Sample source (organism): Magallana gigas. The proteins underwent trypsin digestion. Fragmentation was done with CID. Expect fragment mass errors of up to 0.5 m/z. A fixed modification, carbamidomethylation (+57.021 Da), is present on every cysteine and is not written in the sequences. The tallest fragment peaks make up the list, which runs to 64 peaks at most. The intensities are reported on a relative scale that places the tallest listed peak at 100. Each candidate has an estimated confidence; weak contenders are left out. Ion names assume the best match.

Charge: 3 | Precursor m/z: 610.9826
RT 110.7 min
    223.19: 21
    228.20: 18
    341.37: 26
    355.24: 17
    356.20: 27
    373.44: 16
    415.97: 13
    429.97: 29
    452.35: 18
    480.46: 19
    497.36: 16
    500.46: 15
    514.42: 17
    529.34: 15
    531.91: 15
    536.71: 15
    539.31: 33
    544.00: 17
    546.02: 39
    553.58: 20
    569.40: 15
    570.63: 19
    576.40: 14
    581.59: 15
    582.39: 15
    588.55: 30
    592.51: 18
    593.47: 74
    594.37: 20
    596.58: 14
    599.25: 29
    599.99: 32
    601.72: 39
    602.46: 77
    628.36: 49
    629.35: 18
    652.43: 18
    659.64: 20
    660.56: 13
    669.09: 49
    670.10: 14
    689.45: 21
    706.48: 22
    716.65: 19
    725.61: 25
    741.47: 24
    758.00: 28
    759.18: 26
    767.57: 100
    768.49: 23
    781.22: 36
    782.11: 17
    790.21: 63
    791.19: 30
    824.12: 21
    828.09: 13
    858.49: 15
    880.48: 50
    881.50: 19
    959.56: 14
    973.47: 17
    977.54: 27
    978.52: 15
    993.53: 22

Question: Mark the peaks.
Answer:
514.42: y4
628.36: y5 +N
741.47: y6 +L
973.47: y8 +TM
544.00: y9++ +I
593.47: y10++ +V
767.57: y13++ +PNH
824.12: y14++ +L
373.44: b7++
858.49: b8 +I
429.97: b8++
959.56: b9 +T
480.46: b9++
546.02: b10++ +M
602.46: b11++ +L
659.64: b12++ +N
716.65: b13++ +N
790.21: b14++ +F
629.35: y5 isotope

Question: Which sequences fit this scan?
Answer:
1) SPLPNHVITMLNNFPH (99%)

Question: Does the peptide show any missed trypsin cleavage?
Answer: Zero.